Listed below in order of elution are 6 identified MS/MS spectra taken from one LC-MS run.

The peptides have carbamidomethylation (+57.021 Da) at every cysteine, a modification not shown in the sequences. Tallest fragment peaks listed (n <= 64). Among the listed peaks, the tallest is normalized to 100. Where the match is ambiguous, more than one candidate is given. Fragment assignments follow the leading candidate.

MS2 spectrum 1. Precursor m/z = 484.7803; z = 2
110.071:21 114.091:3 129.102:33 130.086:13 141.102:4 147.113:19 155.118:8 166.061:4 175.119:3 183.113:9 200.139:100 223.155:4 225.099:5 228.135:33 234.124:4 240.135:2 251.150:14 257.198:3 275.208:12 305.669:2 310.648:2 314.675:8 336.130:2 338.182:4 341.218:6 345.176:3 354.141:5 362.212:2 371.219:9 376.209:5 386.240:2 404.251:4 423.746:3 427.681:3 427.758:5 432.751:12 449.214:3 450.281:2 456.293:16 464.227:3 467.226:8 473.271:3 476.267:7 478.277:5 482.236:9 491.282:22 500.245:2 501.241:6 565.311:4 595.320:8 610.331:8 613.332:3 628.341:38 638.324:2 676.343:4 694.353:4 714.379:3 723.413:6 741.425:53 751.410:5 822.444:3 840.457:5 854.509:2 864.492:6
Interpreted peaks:
m/z 147.113: y1 +K
m/z 275.208: y2 +K
m/z 404.251: y3 +E
m/z 491.282: y4 +S
m/z 628.341: y5 +H
m/z 314.675: y5^2+
m/z 741.425: y6 +L
m/z 371.219: y6^2+
m/z 854.509: y7 +I
m/z 427.758: y7^2+
m/z 228.135: b2 +NI
m/z 341.218: b3 +L
m/z 478.277: b4 +H
m/z 565.311: b5 +S
m/z 694.353: b6 +E
m/z 822.444: b7 +K
m/z 129.102: y1-H2O
m/z 130.086: y1-NH3
m/z 257.198: y2-H2O
m/z 386.240: y3-H2O
m/z 473.271: y4-H2O
m/z 610.331: y5-H2O
m/z 305.669: y5-H2O^2+
m/z 723.413: y6-H2O
m/z 362.212: y6-H2O^2+
m/z 676.343: b6-H2O
m/z 200.139: a2
m/z 450.281: a4
m/z 476.267: prec-NH3^2+
m/z 223.155: internal LH-CO
m/z 225.099: internal HS
m/z 251.150: internal LH
m/z 336.130: internal HSE-H2O
m/z 338.182: internal LHS
m/z 345.176: internal SEK
m/z 354.141: internal HSE
m/z 467.226: internal LHSE
m/z 482.236: internal HSEK
m/z 110.071: imm H
Top hit: NILHSEKK
P(correct): 99%
Close rivals: none in contention
Matched intensity: 80%
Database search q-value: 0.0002

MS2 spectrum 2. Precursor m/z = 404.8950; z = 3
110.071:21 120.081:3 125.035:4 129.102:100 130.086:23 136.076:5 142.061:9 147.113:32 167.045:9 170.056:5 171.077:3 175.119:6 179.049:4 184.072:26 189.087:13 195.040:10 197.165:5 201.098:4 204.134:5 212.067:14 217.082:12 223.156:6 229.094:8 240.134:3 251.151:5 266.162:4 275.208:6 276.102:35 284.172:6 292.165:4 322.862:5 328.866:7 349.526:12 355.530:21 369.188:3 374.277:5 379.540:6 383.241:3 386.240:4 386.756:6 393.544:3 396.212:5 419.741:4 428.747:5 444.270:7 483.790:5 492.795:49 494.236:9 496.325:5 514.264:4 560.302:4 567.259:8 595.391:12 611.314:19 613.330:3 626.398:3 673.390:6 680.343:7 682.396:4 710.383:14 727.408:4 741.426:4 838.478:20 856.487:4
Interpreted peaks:
m/z 147.113: y1 +K
m/z 275.208: y2 +K
m/z 374.277: y3 +V
m/z 386.756: y6^2+ +RLE
m/z 444.270: y7^2+ +D
m/z 492.795: y8^2+ +P
m/z 328.866: y8^3+
m/z 229.094: b2 +NN
m/z 129.102: y1-H2O
m/z 130.086: y1-NH3
m/z 483.790: y8-H2O^2+
m/z 212.067: b2-NH3
m/z 201.098: a2
m/z 369.188: internal PDR
m/z 514.264: internal DRLE
m/z 611.314: internal PDRLE
m/z 710.383: internal PDRLEV
Top hit: NNPDRLEVKK
P(correct): 99%
Close rivals: none in contention
Matched intensity: 46%
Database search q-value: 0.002

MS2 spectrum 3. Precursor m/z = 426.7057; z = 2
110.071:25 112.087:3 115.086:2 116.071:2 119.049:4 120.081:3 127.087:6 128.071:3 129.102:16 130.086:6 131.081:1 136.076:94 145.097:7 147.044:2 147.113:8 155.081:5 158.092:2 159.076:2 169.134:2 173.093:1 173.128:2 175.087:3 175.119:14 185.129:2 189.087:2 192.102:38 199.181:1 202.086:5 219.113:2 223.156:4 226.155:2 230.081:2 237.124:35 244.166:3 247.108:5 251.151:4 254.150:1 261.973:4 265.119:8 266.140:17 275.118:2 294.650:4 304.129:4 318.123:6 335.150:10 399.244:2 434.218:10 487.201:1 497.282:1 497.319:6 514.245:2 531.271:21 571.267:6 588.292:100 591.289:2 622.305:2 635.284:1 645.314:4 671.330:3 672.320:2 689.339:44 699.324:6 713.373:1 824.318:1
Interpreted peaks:
m/z 175.119: y1 +R
m/z 335.150: y2 +C
m/z 434.218: y3 +V
m/z 531.271: y4 +P
m/z 266.140: y4^2+
m/z 588.292: y5 +G
m/z 294.650: y5^2+
m/z 689.339: y6 +T
m/z 265.119: b2 +YT
m/z 158.092: y1-NH3
m/z 318.123: y2-NH3
m/z 514.245: y4-NH3
m/z 571.267: y5-NH3
m/z 671.330: y6-H2O
m/z 672.320: y6-NH3
m/z 247.108: b2-H2O
m/z 304.129: b3-H2O
m/z 237.124: a2
m/z 127.087: internal GP-CO
m/z 131.081: internal TG-CO
m/z 155.081: internal GP
m/z 159.076: internal TG
m/z 254.150: internal GPV
m/z 112.087: imm R-NH3
m/z 136.076: imm Y
Top hit: YTGPVCR
P(correct): 99%
Close rivals: none in contention
Matched intensity: 68%
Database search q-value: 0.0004

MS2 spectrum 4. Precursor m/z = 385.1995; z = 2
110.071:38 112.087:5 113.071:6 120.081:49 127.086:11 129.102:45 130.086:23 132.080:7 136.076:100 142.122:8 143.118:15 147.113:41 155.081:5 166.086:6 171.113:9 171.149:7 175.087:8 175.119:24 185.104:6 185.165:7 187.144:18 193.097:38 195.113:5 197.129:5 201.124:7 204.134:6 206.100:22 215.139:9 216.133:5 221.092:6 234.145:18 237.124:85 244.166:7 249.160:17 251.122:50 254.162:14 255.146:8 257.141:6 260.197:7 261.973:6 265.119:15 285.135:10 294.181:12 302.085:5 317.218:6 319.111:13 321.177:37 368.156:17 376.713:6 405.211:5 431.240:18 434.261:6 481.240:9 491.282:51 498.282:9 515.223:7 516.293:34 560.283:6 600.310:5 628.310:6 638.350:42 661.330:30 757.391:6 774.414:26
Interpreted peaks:
m/z 147.113: y1 +K
m/z 234.145: y2 +S
m/z 321.177: y3 +S
m/z 434.261: y4 +I
m/z 491.282: y5 +G
m/z 638.350: y6 +F
m/z 129.102: y1-H2O
m/z 130.086: y1-NH3
m/z 216.133: y2-H2O
m/z 251.122: a2
m/z 405.211: internal FGIS
m/z 120.081: imm F
Top hit: MFGISSK
P(correct): 99%
Close rivals: none in contention
Matched intensity: 33%
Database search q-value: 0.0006
Likely interfering peptide: ITYLTEHFK, 3+, precursor 384.54. Ions: b2 215.139, y2 294.181, y3 431.240, y4 560.283, y5 661.330, y6 774.414

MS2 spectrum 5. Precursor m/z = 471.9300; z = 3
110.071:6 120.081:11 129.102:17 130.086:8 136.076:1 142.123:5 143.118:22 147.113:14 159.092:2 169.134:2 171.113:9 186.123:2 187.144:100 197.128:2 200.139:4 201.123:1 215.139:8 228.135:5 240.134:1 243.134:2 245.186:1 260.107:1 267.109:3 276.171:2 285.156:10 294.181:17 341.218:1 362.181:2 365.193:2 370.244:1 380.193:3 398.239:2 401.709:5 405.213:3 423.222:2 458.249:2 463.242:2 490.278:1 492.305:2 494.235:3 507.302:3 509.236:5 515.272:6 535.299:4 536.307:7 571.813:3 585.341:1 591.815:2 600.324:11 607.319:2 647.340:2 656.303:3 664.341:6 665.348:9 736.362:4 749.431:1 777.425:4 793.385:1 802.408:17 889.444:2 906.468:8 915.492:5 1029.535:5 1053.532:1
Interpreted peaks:
m/z 147.113: y1 +K
m/z 294.181: y2 +F
m/z 423.222: y3 +E
m/z 536.307: y4 +L
m/z 665.348: y5 +E
m/z 802.408: y6 +H
m/z 401.709: y6^2+
m/z 915.492: y7 +L
m/z 458.249: y7^2+
m/z 1029.535: y8 +N
m/z 515.272: y8^2+
m/z 571.813: y9^2+ +L
m/z 600.324: y10^2+ +G
m/z 215.139: b2 +TI
m/z 749.431: b7
m/z 129.102: y1-H2O
m/z 130.086: y1-NH3
m/z 276.171: y2-H2O
m/z 405.213: y3-H2O
m/z 647.340: y5-H2O
m/z 591.815: y10-NH3^2+
m/z 197.128: b2-H2O
m/z 187.144: a2
m/z 143.118: internal IG-CO
m/z 171.113: internal IG
m/z 200.139: internal LN-CO
m/z 228.135: internal LN
m/z 243.134: internal EL
m/z 267.109: internal HE
m/z 285.156: internal GLN
m/z 341.218: internal LNL
m/z 362.181: internal LHE-H2O
m/z 365.193: internal NLH
m/z 380.193: internal LHE
m/z 398.239: internal IGLN
m/z 494.235: internal NLHE
m/z 509.236: internal HELE
m/z 110.071: imm H
m/z 120.081: imm F
Top hit: TIGLNLHELEFK
P(correct): 99%
Close rivals: none in contention
Matched intensity: 84%
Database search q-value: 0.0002

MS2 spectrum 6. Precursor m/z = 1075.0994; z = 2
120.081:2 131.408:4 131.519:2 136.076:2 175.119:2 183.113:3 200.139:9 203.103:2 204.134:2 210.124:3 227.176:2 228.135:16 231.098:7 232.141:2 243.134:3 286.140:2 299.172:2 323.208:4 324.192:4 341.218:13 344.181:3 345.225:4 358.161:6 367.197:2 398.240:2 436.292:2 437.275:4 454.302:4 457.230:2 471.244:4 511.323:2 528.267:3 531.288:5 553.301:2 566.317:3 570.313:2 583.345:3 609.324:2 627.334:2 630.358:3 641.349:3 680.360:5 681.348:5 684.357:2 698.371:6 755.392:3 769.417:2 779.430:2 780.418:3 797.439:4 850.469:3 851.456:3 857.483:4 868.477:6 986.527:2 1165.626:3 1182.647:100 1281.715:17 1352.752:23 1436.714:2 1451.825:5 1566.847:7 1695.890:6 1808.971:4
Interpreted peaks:
m/z 175.119: y1 +R
m/z 232.141: y2 +G
m/z 345.225: y3 +L
m/z 531.288: y5 +GE
m/z 630.358: y6 +V
m/z 857.483: y8 +NI
m/z 986.527: y9 +E
m/z 1182.647: y11 +PV
m/z 1281.715: y12 +V
m/z 1352.752: y13 +A
m/z 1451.825: y14 +V
m/z 1566.847: y15 +D
m/z 1695.890: y16 +E
m/z 1808.971: y17 +L
m/z 228.135: b2 +QV
m/z 341.218: b3 +I
m/z 454.302: b4 +L
m/z 583.345: b5 +E
m/z 698.371: b6 +D
m/z 797.439: b7 +V
m/z 868.477: b8 +A
m/z 1165.626: y11-NH3
m/z 210.124: b2-H2O
m/z 323.208: b3-H2O
m/z 324.192: b3-NH3
m/z 436.292: b4-H2O
m/z 437.275: b4-NH3
m/z 566.317: b5-NH3
m/z 680.360: b6-H2O
m/z 681.348: b6-NH3
m/z 779.430: b7-H2O
m/z 780.418: b7-NH3
m/z 850.469: b8-H2O
m/z 851.456: b8-NH3
m/z 200.139: a2
m/z 227.176: internal IL
m/z 243.134: internal LE
m/z 286.140: internal DVA
m/z 358.161: internal LED
m/z 457.230: internal LEDV
m/z 471.244: internal ILED
m/z 553.301: internal PVENI
Top hit: QVILEDVAVPVENIVGELGR
P(correct): 99%
Close rivals: none in contention
Matched intensity: 85%
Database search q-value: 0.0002

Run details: Protein cleavage by trypsin. Spectra from Orbitrap Exploris 480, fragmentation method HCD.